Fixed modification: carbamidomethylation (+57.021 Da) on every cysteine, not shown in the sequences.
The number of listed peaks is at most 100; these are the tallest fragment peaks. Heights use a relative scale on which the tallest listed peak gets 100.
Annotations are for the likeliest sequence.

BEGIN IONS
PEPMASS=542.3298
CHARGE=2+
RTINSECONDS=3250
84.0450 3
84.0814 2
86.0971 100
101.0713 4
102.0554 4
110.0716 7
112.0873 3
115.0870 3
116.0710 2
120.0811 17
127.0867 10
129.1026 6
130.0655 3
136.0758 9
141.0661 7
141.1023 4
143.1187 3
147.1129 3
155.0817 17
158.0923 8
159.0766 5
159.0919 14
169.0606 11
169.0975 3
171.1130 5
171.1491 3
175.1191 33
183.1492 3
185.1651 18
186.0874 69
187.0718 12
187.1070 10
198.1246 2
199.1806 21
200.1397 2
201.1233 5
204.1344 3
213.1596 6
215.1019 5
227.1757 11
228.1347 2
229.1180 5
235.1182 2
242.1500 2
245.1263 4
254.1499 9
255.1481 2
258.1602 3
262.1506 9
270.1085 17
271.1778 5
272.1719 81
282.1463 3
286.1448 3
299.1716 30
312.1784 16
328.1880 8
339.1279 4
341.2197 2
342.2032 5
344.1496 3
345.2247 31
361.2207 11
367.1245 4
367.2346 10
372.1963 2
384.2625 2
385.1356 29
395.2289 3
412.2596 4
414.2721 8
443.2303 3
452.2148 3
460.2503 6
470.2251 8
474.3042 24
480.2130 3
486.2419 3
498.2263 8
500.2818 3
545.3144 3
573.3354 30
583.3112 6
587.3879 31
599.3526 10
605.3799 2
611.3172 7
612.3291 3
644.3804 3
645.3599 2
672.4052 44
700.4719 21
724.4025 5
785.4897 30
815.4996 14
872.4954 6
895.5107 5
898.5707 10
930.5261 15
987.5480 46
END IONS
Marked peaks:
175.1191,y1
345.2247,y3
460.2503,y4
573.3354,y5
672.4052,y6
785.4897,y7
898.5707,y8
186.0874,b2
299.1716,b3
412.2596,b4
169.0606,b2-NH3
282.1463,b3-NH3
395.2289,b4-NH3
158.0923,a2
271.1778,a3
384.2625,a4
341.2197,NLL internal
86.0971,immonium L/I
112.0873,immonium R-NH3
Matches:
1) ANLLVLDGLR, secure
Modifications: none
Formula: C48H86N14O14
Calculated mass: 1082.6448 Da
Bond coverage: 7 of 9
From protein: Transcriptional regulator (FRAAL2174, Q0RNR3)
Residues: 1136-1145
Observed mass: 1082.645 Da
Order taken from the database: A1-N2, G8-L9
Likely also present: VIDLVMPIGK/2 at m/z 542.83, with y1 147.1129, y2 204.1344, b2 213.1596, b3 328.1880, y4 414.2721, y5 545.3144, y6 644.3804, y8 872.4954

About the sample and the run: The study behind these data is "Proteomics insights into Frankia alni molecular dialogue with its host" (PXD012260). The specimen is from Frankia alni ACN14a. Conditions of this sample: strain: ACN14a. Protein cleavage by trypsin. Instrument for these spectra: Q Exactive.